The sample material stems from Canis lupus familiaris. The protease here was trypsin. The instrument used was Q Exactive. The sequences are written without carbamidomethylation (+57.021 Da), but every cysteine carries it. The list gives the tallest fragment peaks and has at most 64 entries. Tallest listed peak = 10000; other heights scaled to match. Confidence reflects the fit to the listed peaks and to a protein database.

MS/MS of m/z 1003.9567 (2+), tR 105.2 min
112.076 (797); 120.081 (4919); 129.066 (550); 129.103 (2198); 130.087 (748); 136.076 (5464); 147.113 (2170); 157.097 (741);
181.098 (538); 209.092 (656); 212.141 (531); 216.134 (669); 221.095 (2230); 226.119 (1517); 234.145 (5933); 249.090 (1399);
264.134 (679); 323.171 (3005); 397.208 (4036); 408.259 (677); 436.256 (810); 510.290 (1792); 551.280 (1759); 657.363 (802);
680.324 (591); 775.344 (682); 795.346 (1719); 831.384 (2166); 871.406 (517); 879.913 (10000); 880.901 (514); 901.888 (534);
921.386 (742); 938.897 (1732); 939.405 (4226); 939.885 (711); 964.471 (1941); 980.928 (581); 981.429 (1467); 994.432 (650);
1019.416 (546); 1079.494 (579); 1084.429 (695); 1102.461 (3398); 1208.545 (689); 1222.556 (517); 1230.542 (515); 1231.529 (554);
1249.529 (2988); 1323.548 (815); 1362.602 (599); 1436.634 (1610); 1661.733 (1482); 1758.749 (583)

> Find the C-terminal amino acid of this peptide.
K = lysine.

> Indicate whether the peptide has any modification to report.
Yes, this peptide carries oxidation on M1.

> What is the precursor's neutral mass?
The value is 2005.899 Da, the product of (m/z − 1.00728) and 2.

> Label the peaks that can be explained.
147.113	y1 +K
234.145	y2 +S
397.208	y3 +Y
510.290	y4 +L
657.363	y5 +F
964.471	y8 +GSY
1079.494	y9 +D
1208.545	y10 +E
1323.548	y11 +D
1436.634	y12 +L
831.384	y14^2+ +PQ
879.913	y15^2+ +P
249.090	b2 +M[+15.9949]T
129.103	y1-18
130.087	y1-17
216.134	y2-18
871.406	y15-17^2+
221.095	a2
226.119	int PQ
323.171	int PPQ
436.256	int PPQL
551.280	int PPQLD
680.324	int PPQLDE
120.081	imm(F)
136.076	imm(Y)

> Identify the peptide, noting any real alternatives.
- M[+15.9949]TPPQLDEDGSYFLYSK (prob. 0.99)

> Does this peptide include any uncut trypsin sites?
The peptide contains none.